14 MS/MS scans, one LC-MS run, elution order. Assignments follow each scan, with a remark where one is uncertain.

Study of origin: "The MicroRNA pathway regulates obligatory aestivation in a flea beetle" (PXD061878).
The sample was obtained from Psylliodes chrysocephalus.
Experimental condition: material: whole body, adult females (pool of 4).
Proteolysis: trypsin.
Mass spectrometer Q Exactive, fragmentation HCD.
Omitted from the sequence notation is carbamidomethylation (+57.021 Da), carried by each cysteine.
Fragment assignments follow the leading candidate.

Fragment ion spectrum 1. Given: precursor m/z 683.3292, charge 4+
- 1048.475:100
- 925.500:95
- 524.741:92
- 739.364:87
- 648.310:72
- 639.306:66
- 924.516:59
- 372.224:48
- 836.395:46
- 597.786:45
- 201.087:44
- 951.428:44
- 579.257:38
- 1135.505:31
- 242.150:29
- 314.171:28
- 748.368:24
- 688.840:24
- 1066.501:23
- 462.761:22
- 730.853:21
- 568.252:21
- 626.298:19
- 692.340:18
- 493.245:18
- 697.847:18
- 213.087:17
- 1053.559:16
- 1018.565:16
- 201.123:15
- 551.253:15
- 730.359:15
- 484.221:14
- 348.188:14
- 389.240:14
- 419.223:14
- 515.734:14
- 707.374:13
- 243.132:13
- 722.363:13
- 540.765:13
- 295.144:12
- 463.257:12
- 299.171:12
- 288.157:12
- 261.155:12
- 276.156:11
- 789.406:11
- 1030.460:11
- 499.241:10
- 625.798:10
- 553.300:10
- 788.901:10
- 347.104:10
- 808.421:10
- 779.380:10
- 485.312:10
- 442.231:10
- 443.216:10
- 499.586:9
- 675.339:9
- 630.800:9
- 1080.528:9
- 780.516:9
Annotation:
ion	m/z
y3	261.155
y4	348.188
y5	419.223
y6	579.257
y7	692.340
y8	779.380
y9	836.395
y10	951.428
y11	1048.475
y11²⁺	524.741
y12	1135.505
y12²⁺	568.252
y25⁴⁺	626.298
b9²⁺	484.221
b10	1080.528
b10²⁺	540.765
b11²⁺	597.786
b12²⁺	648.310
b13²⁺	697.847
b14²⁺	748.368
y11-H2O	1030.460
y11-H2O²⁺	515.734
b12-H2O²⁺	639.306
b13-H2O²⁺	688.840
b14-H2O²⁺	739.364
b15-H2O²⁺	788.901
internal TV	201.123
internal PD	213.087
internal TVS	288.157
b15-H2O²⁺+i	789.406
Hits:
  INHSGHTGYLNTVTVSPDGSLCASGGK isolated at M+1 (99%)
Modifications: only the fixed ones | Residues whose order the peaks leave open: I1-N2, H3-Y9, G25-K27

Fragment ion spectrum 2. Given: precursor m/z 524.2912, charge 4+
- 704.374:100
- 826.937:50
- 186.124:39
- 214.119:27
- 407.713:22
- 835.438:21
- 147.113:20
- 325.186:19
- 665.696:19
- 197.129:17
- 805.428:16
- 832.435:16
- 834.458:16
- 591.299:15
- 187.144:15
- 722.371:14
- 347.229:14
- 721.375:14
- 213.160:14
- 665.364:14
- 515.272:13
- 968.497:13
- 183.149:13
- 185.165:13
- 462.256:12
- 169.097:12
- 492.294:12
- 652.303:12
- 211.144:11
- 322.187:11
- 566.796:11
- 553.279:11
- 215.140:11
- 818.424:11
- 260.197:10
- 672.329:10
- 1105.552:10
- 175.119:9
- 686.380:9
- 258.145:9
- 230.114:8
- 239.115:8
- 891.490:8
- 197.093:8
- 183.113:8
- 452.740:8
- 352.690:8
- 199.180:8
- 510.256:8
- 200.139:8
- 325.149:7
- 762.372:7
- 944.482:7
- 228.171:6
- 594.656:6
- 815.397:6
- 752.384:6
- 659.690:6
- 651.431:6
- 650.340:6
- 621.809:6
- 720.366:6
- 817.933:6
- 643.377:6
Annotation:
ion	m/z
y1	147.113
y2	260.197
y3	347.229
y4	462.256
y5	591.299
y7	805.428
y8	968.497
y9	1105.552
y9²⁺	553.279
y10²⁺	621.809
y11²⁺	672.329
y14²⁺	826.937
y17³⁺	665.364
b2	214.119
y14-H2O²⁺	817.933
y14-NH3²⁺	818.424
b2-NH3	197.093
a2	186.124
internal PL-CO	183.149
internal LV-CO	185.165
internal TL-CO	187.144
internal TL-H2O	197.129
internal PL	211.144
internal LV	213.160
internal TL	215.140
internal VK	228.171
internal TH	239.115
y17³⁺+i	665.696
Hits:
  VNVKPLVTHHYTLEDSLK isolated at M+1 (99%)
Modifications: none | Residues whose order the peaks leave open: V3-K4, P5-V7, T12-L13

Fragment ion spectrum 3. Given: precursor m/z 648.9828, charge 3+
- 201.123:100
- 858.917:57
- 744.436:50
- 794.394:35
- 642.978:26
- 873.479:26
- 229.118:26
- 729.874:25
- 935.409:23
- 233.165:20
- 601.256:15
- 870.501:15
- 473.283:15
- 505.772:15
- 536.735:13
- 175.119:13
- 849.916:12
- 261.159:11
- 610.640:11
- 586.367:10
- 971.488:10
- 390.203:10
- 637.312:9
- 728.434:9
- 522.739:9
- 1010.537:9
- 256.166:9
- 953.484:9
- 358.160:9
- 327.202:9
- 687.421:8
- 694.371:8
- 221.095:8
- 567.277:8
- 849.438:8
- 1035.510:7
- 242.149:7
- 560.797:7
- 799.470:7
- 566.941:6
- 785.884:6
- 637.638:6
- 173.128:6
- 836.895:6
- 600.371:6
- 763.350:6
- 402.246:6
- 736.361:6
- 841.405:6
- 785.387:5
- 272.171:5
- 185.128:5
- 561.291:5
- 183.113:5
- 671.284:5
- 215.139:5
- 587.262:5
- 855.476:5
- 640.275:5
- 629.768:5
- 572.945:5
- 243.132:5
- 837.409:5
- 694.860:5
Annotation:
ion	m/z
y1	175.119
y3	402.246
y4	473.283
y5	586.367
y6	687.421
y7	744.436
y8	873.479
y9	1010.537
y9²⁺	505.772
y14²⁺	794.394
y15²⁺	858.917
y15³⁺	572.945
y16³⁺	610.640
b2	229.118
b3	358.160
b8	935.409
b9²⁺	536.735
b10²⁺	601.256
b11²⁺	629.768
y10-H2O²⁺	560.797
y10-NH3²⁺	561.291
y14-H2O²⁺	785.387
y14-NH3²⁺	785.884
y15-H2O²⁺	849.916
b12-H2O²⁺	671.284
b14-H2O²⁺	763.350
a2	201.123
precursor-H2O³⁺	642.978
internal LA	185.128
internal TL	215.139
internal IQ	242.149
internal LE	243.132
Hits:
  DLEEANIQHEGTLANLR plus a sodium ion in place of a proton (+21.982 Da), site not determined (90%)

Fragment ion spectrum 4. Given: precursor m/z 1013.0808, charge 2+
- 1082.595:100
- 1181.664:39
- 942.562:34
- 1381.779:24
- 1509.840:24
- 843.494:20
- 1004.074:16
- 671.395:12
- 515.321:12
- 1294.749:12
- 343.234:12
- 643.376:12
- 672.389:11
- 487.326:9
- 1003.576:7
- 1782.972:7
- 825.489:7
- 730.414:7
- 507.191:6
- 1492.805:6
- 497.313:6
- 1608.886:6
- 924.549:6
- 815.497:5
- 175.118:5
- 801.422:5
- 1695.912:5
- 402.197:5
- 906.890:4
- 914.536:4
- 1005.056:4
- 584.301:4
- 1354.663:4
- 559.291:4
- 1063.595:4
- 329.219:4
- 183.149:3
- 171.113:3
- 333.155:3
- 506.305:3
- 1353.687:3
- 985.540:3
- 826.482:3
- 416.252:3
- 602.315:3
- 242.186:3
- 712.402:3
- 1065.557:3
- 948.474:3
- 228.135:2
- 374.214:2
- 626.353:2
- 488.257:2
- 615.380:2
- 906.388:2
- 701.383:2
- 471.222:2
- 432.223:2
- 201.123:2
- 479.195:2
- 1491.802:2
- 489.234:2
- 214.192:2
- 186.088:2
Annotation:
ion	m/z
y1	175.118
y3	374.214
y4	488.257
y5	559.291
y7	801.422
y9	985.540
y10	1082.595
y11	1181.664
y12	1294.749
y13	1381.779
y14	1509.840
y17	1782.972
b2	242.186
b3	329.219
b4	416.252
b5	515.321
b6	643.376
b7	730.414
b8	843.494
b9	942.562
y10-NH3	1065.557
y14-NH3	1492.805
b5-H2O	497.313
b6-NH3	626.353
b7-H2O	712.402
b8-H2O	825.489
b9-H2O	924.549
a2	214.192
a5	487.326
a6	615.380
a8	815.497
precursor-H2O²⁺	1003.576
precursor-NH3²⁺	1004.074
internal AN	186.088
internal IS	201.123
internal VQ	228.135
internal SSVQ	402.197
Hits:
  KISSVQSIVPALELANAQR isolated at M+1 (99%)
Modifications: none | Residues whose order the peaks leave open: K1-I2, A11-L12, E13-L14, A17-Q18

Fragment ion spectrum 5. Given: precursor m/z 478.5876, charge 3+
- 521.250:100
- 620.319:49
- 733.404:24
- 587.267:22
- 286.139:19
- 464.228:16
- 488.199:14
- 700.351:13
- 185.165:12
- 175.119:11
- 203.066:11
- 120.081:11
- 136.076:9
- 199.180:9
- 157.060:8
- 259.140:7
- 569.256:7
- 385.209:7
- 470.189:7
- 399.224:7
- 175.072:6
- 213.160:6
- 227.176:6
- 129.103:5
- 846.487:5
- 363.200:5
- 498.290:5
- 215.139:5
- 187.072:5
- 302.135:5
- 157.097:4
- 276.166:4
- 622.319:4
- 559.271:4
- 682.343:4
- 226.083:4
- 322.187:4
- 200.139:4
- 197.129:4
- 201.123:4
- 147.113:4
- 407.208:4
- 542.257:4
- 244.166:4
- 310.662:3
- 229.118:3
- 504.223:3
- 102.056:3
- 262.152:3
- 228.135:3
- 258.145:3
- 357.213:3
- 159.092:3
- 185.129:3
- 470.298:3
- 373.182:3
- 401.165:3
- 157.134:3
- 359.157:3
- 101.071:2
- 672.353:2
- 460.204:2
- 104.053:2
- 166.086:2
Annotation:
ion	m/z
y1	175.119
y2	276.166
y3	407.208
y4	464.228
y5	521.250
y6	620.319
y6²⁺	310.662
y7	733.404
y8	846.487
b2	203.066
b3	302.135
b4	359.157
b5	488.199
b6	587.267
b7	700.351
y2-NH3	259.140
y5-NH3	504.223
b5-H2O	470.189
b6-H2O	569.256
b7-H2O	682.343
a2	175.072
a5	460.204
a6	559.271
a7	672.353
internal VG-CO	129.103
internal VG	157.097
internal VI-CO	185.165
internal GE	187.072
internal IL-CO	199.180
internal EV-CO	201.123
internal VI	213.160
internal IL	227.176
internal EV	229.118
internal VGE	286.139
internal VGEV	385.209
internal GEVI	399.224
internal DVGE	401.165
E immonium	102.056
M immonium	104.053
Hits:
  SDVGEVILVGGMTR isolated at M+1 (99%)
Modifications: none | Residues whose order the peaks leave open: S1-D2

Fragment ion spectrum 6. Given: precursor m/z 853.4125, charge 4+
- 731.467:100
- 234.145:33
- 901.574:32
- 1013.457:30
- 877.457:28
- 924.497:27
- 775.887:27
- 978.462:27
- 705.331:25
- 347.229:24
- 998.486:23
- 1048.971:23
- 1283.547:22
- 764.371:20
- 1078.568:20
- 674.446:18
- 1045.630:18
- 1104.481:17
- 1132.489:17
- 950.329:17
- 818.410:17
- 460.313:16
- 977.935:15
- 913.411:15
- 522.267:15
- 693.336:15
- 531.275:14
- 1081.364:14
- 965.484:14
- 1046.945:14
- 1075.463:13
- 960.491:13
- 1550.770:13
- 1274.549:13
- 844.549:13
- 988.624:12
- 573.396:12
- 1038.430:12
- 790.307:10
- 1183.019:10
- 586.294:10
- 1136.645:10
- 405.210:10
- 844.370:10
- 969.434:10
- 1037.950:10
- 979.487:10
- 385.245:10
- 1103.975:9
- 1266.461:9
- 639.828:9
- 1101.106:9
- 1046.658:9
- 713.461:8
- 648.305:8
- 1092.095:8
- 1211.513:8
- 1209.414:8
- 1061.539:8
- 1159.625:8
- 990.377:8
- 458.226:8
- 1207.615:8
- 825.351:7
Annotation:
ion	m/z
y2	234.145
y3	347.229
y4	460.313
y5	573.396
y6	674.446
y7	731.467
y8	844.549
y9	901.574
y11	1045.630
y23²⁺	1101.106
b4	458.226
b7	790.307
b8	950.329
b9	1081.364
b10	1209.414
b11	1266.461
b18²⁺	1046.945
b19²⁺	1075.463
b20²⁺	1103.975
b21²⁺	1132.489
b22²⁺	1183.019
b23²⁺	1211.513
b25²⁺	1283.547
y7-H2O	713.461
y23-H2O²⁺	1092.095
b18-H2O²⁺	1037.950
b18-NH3²⁺	1038.430
b25-H2O²⁺	1274.549
internal LGTL	385.245
b20²⁺+i	1104.481
Hits:
  KEAEGCDCMQGFQLTHSLGGGTGSGLGTLLISK isolated at M+1 (99%)
Modifications: only the fixed ones | Residues whose order the peaks leave open: K1-E4, G5-D7, F12-L18, S32-K33

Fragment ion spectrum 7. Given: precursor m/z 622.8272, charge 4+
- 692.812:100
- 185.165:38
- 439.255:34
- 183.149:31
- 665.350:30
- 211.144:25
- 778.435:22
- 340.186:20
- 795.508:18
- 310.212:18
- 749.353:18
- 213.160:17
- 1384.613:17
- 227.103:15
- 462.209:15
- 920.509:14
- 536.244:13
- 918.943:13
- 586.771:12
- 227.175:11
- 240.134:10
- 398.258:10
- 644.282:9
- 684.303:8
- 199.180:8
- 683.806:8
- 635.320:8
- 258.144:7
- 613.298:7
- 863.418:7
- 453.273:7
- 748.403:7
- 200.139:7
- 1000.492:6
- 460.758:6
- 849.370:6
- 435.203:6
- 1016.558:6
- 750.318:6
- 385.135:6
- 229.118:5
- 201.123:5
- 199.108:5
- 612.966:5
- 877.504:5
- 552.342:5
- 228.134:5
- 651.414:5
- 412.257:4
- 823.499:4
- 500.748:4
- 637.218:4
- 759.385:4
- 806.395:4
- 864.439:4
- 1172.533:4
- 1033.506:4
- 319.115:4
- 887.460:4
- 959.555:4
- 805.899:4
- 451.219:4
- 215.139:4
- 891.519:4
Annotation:
ion	m/z
y3	435.203
y4	536.244
y5	635.320
y6	748.403
y7	863.418
y8	1000.492
y8²⁺	500.748
y10	1172.533
y10²⁺	586.771
y11²⁺	644.282
y12	1384.613
y12²⁺	692.812
y12³⁺	462.209
y13²⁺	749.353
y14²⁺	805.899
y16²⁺	918.943
y16³⁺	612.966
b2	213.160
b3	310.212
b6	651.414
b8	877.504
y2-NH3	258.144
y12-H2O²⁺	683.806
y12-NH3²⁺	684.303
a2	185.165
internal PI-CO	183.149
internal EP-CO	199.108
internal IL-CO	199.180
internal VT	201.123
internal PI	211.144
internal EP	227.103
internal IL	227.175
internal VE	229.118
internal PEI	340.186
internal PDGD	385.135
internal PIVE	439.255
internal PEIL	453.273
internal PDGDHD	637.218
internal PIVEPE	665.350
y16³⁺+i	613.298
y14²⁺+i	806.395
Hits:
  IVPIVEPEILPDGDHDLVTCQK isolated at M+1 (99%)
Modifications: only the fixed ones | Residues whose order the peaks leave open: I1-V2, I4-E6, P7-E8, G13-D14, C20-K22

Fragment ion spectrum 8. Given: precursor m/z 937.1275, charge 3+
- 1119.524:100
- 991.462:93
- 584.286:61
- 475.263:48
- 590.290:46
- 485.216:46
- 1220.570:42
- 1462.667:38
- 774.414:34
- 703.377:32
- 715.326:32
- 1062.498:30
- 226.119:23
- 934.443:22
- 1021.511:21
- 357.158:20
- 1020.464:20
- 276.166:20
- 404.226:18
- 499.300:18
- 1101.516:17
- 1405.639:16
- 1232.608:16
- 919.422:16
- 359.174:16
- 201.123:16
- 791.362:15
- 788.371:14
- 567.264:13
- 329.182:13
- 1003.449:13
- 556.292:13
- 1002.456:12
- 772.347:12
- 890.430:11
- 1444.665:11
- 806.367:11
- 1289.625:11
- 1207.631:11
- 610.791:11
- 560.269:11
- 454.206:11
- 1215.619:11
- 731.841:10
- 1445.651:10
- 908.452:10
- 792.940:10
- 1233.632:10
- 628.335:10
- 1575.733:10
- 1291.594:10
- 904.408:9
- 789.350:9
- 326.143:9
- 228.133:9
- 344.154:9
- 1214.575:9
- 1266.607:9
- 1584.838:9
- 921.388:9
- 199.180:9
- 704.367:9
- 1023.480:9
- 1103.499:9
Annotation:
ion	m/z
y2	276.166
y3	404.226
y4	475.263
y5	590.290
y6	703.377
y7	774.414
y8	934.443
y9	991.462
y10	1062.498
y11²⁺	560.269
y12	1220.570
y12²⁺	610.791
y13	1291.594
y15	1405.639
y16	1462.667
y16²⁺	731.841
y17	1575.733
y17²⁺	788.371
b2	201.123
b3	329.182
b7	806.367
b8	921.388
b9	1020.464
b10	1119.524
b11	1232.608
y16-H2O	1444.665
y16-NH3	1445.651
b7-NH3	789.350
b9-H2O	1002.456
b9-NH3	1003.449
b10-H2O	1101.516
internal IGG	228.133
Hits:
  SLQTDNFDVVIIGGGATGAGCALDAQTR isolated at M+2 (99%)
Modifications: only the fixed ones | Residues whose order the peaks leave open: S1-L2, T4-F7, T27-R28

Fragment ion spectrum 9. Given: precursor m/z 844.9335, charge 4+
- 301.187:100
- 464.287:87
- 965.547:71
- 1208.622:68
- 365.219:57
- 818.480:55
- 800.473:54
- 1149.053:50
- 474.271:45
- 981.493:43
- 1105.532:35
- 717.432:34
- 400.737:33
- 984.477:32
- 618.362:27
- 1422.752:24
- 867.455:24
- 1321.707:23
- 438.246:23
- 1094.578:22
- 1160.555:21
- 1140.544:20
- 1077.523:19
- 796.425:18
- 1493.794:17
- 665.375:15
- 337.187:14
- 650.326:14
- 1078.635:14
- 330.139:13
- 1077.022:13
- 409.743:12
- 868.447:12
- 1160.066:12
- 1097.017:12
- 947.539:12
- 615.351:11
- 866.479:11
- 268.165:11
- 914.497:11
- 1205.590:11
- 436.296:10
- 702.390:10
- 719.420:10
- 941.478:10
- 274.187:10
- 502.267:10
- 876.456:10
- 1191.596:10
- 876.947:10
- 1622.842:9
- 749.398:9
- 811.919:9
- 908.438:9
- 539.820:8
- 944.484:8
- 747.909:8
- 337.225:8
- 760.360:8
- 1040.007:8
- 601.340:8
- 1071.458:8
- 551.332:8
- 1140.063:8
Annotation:
ion	m/z
y3	301.187
y4	438.246
y5	551.332
y6	665.375
y8	867.455
y9	981.493
y10	1094.578
y11	1208.622
y12	1321.707
y13	1422.752
y14	1493.794
y15	1622.842
y15²⁺	811.919
y18²⁺	984.477
y20²⁺	1077.022
y21²⁺	1105.532
y22²⁺	1149.053
y23²⁺	1205.590
b4	365.219
b5	464.287
b7	618.362
b8	717.432
b9	818.480
b10	965.547
b11	1078.635
y11-NH3	1191.596
y19-NH3²⁺	1040.007
y21-NH3²⁺	1097.017
y22-NH3²⁺	1140.544
b9-H2O	800.473
b10-H2O	947.539
a4	337.225
a5	436.296
internal PAV	268.165
internal SGGQ	330.139
internal PGVTF	502.267
internal PGVTFL	615.351
y20²⁺+i	1077.523
Hits:
  VPPAVPGVTFLSGGQSEEEATINLNAMNLHPGK isolated at M+2 (90%)
  PVPAVPGVTFLSGGQSEEEATINLNAMNLHPGK isolated at M+2 (5%)
Two adjacent residues could be the other way round.
Modifications: none | Residues whose order the peaks leave open: V1-A4, P6-G7, G14-Q15, S16-E18, A26-M27, P31-K33

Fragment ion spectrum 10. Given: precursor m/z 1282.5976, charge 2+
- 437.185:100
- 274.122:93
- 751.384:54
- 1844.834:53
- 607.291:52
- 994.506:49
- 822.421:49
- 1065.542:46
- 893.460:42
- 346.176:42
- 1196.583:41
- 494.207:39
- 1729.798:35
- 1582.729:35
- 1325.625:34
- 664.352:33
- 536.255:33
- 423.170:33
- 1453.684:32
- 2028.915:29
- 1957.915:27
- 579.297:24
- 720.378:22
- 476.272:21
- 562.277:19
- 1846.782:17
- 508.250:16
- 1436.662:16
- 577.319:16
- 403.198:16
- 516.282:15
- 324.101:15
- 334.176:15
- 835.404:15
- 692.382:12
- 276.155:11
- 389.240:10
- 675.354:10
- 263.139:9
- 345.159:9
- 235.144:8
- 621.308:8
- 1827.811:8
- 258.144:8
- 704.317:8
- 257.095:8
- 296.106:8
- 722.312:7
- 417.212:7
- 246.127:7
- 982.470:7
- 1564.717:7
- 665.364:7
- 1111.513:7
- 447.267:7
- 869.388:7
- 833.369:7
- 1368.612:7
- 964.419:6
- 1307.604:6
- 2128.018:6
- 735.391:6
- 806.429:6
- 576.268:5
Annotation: nothing assigned
Hits: unknown

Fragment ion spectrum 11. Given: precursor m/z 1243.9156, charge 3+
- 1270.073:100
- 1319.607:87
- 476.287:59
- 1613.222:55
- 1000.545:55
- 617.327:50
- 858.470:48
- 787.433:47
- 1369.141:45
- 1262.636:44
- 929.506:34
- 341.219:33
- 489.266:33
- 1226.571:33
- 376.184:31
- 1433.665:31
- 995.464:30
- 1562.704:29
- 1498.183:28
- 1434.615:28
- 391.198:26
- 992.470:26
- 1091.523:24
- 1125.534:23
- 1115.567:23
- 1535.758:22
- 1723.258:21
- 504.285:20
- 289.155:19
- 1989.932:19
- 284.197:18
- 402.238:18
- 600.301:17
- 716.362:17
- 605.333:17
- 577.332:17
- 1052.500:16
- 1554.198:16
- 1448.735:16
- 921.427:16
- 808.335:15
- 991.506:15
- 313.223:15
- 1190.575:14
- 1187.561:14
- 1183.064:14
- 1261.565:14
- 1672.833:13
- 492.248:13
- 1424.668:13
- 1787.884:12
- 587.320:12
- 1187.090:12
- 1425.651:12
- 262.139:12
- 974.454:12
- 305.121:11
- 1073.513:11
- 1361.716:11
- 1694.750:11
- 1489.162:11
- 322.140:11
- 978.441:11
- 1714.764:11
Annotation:
ion	m/z
y2	262.139
y3	376.184
y4	489.266
y5	617.327
y7	787.433
y8	858.470
y9	929.506
y10	1000.545
y11	1115.567
y12	1262.636
y13	1361.716
y14	1448.735
y15	1535.758
y16	1672.833
y17	1787.884
y19	1989.932
y19²⁺	995.464
y21²⁺	1125.534
y22²⁺	1183.064
y23²⁺	1226.571
y24²⁺	1270.073
y25²⁺	1319.607
y26²⁺	1369.141
y27²⁺	1433.665
y28²⁺	1498.183
y29²⁺	1562.704
y30²⁺	1613.222
y31²⁺	1694.750
y32²⁺	1723.258
b3	284.197
b4	341.219
b5	504.285
b6	605.333
b9	992.470
b10	1091.523
b11	1190.575
y5-NH3	600.301
y24-NH3²⁺	1261.565
y27-H2O²⁺	1424.668
y28-H2O²⁺	1489.162
y29-NH3²⁺	1554.198
y32-NH3²⁺	1714.764
b6-H2O	587.320
b7-H2O	716.362
b9-H2O	974.454
b10-H2O	1073.513
a4	313.223
a5	476.287
a6	577.332
internal GYT	322.140
Hits:
  GILGYTEEEVVSSDFISDDHSSVFDAAAGIQLNDK isolated at M+1 (99%)
Modifications: none | Residues whose order the peaks leave open: G1-L3, F15-I16, S17-D18, G29-I30, D34-K35

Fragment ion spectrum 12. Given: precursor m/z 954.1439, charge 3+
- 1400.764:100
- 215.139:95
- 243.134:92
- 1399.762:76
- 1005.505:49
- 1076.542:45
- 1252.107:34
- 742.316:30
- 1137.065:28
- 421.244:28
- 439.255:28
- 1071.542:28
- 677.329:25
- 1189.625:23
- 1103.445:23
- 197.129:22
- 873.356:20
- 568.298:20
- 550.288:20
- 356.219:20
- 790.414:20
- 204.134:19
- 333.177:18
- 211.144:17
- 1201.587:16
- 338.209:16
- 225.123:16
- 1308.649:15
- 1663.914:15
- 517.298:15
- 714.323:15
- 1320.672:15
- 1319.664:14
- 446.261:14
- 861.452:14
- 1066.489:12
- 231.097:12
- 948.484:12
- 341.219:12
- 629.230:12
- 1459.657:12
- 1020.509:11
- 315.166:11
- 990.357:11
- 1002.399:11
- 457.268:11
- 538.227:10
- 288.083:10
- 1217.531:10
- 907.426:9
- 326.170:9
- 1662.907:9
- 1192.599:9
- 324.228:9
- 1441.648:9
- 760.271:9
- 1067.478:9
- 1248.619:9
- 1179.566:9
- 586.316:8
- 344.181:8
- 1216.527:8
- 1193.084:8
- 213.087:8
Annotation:
ion	m/z
y2	204.134
y3	333.177
y4	446.261
y5	517.298
y6	677.329
y7	790.414
y8	861.452
y9	948.484
y10	1005.505
y11	1076.542
y12	1189.625
y14	1399.762
b2	243.134
b3	356.219
b4	457.268
y3-H2O	315.166
b2-H2O	225.123
b3-H2O	338.209
b4-H2O	439.255
b5-H2O	568.298
a2	215.139
internal IP	211.144
internal TE-H2O	213.087
internal TE	231.097
internal DGD	288.083
internal IPI	324.228
internal LTE-H2O	326.170
internal LTE	344.181
y14+i	1400.764
Hits:
  ELLTEMGFDGDHIPIIAGSALCALEGK isolated at M+3 (99%)
Modifications: only the fixed ones | Residues whose order the peaks leave open: E1-L2, E5-I13, P14-I15, G26-K27

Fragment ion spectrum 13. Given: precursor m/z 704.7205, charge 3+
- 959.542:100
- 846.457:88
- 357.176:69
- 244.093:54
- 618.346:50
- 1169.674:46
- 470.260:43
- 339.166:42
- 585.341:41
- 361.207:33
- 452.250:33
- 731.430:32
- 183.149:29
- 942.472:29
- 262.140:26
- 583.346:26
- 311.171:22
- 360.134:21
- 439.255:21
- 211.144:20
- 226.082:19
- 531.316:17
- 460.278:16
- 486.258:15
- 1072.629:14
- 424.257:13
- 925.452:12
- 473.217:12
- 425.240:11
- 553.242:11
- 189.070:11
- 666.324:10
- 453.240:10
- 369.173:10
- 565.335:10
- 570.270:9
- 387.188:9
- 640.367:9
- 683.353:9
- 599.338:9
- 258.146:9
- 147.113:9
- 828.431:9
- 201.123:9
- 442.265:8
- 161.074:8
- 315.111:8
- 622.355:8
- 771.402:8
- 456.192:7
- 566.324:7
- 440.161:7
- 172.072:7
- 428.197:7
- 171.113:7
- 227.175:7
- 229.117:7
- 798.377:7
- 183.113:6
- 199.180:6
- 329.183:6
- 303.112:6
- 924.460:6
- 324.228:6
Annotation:
ion	m/z
y1	147.113
y2	262.140
y3	361.207
y4	460.278
y5	531.316
y6	618.346
y7	731.430
y8	846.457
y9	959.542
y10	1072.629
y11	1169.674
y11²⁺	585.341
b2	244.093
b3	357.176
b4	470.260
b5	583.346
b6	640.367
b7	771.402
b8	828.431
b9	942.472
y4-H2O	442.265
b2-H2O	226.082
b3-H2O	339.166
b4-H2O	452.250
b5-H2O	565.335
b5-NH3	566.324
b6-H2O	622.355
b9-H2O	924.460
b9-NH3	925.452
a3	329.183
internal GM-CO	161.074
internal IG	171.113
internal GN	172.072
internal IS-H2O	183.113
internal PL-CO	183.149
internal GM	189.070
internal LL-CO	199.180
internal IS	201.123
internal PL	211.144
internal LL	227.175
internal LD	229.117
internal SAV	258.146
internal MGN	303.112
internal PLL	324.228
internal GMGN	360.134
internal DISA	387.188
internal PLLD	439.255
Hits:
  ENLLIGMGNPLLDISAVVDK isolated at M+1 (99%)
Modifications: none | Residues whose order the peaks leave open: E1-N2

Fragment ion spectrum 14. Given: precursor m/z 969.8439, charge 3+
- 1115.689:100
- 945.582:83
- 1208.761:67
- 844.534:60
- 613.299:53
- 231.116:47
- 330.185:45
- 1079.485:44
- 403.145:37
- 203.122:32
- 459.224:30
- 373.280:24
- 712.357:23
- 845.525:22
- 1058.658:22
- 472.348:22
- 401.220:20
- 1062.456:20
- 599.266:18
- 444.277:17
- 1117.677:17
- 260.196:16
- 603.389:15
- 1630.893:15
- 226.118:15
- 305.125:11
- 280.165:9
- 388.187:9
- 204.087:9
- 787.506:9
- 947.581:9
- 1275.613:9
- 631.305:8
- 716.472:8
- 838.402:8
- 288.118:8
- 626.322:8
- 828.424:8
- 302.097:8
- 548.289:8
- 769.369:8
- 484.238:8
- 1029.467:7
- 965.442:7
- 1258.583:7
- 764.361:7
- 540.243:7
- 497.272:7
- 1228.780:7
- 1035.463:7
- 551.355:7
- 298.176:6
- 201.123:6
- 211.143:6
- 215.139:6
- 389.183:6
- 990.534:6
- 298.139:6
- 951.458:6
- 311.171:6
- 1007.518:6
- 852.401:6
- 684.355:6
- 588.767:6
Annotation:
ion	m/z
y2	260.196
y3	373.280
y4	472.348
y5	603.389
y6	716.472
y7	787.506
y8	844.534
y9	945.582
y10	1058.658
y11	1115.689
y12	1228.780
y16	1630.893
b2	231.116
b3	330.185
b4	401.220
b5	548.289
b7	764.361
b9	965.442
b10	1079.485
b12	1275.613
b10-NH3	1062.456
b12-NH3	1258.583
a2	203.122
internal VT	201.123
internal IT	215.139
internal PVT-H2O	280.165
internal TAD	288.118
internal PVT	298.176
internal ADD	302.097
internal NPV	311.171
internal TADD	403.145
internal PVTAD	484.238
internal PVTADD	599.266
Hits:
  MVVAFDTSNNPVTADDIGITGALMVLLK isolated at M+2 (99%)
Modifications: none | Residues whose order the peaks leave open: M1-V2, D6-T7, S8-N9, P11-V12, T13-D16, L27-K28